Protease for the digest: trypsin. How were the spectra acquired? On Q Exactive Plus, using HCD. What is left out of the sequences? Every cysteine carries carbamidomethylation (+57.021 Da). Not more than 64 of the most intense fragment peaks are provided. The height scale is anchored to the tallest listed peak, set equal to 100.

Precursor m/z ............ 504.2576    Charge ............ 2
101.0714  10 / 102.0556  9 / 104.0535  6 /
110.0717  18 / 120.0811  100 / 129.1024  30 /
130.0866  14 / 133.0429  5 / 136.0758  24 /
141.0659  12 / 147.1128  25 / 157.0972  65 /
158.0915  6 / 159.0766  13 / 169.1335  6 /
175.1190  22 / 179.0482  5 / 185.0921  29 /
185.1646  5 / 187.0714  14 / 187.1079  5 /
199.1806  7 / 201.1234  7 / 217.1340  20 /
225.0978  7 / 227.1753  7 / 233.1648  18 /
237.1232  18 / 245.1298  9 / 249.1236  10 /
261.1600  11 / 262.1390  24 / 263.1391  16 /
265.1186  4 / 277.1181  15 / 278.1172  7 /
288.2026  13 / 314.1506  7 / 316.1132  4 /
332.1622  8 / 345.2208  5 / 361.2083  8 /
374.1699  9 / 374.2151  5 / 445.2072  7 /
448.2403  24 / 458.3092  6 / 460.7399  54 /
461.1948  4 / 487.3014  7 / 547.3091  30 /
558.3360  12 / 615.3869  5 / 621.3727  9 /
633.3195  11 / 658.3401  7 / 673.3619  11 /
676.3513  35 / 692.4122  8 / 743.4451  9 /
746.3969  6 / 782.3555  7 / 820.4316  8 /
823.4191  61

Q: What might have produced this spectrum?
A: SPFEVSVDK (99%)

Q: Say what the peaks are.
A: 147.1128 (y1); 262.1390 (y2); 361.2083 (y3); 448.2403 (y4); 547.3091 (y5); 676.3513 (y6); 823.4191 (y7); 460.7399 (y8(2+)); 185.0921 (b2); 332.1622 (b3); 129.1024 (y1-18); 130.0866 (y1-17); 658.3401 (y6-18); 314.1506 (b3-18); 157.0972 (a2); 187.1079 (int(VS)); 217.1340 (int(PF-28)); 245.1298 (int(PF)); 249.1236 (int(FE-28)); 277.1181 (int(FE)); 374.1699 (int(PFE)); 102.0556 (imm. E); 120.0811 (imm. F)

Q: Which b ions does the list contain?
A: b2 and b3.

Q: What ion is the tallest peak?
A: That peak, m/z 120.0811, is imm. F: the immonium ion of phenylalanine.

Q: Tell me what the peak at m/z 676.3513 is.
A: The peak at m/z 676.3513 is assigned to y6, which represents the last 6 residues (EVSVDK), charge 1+.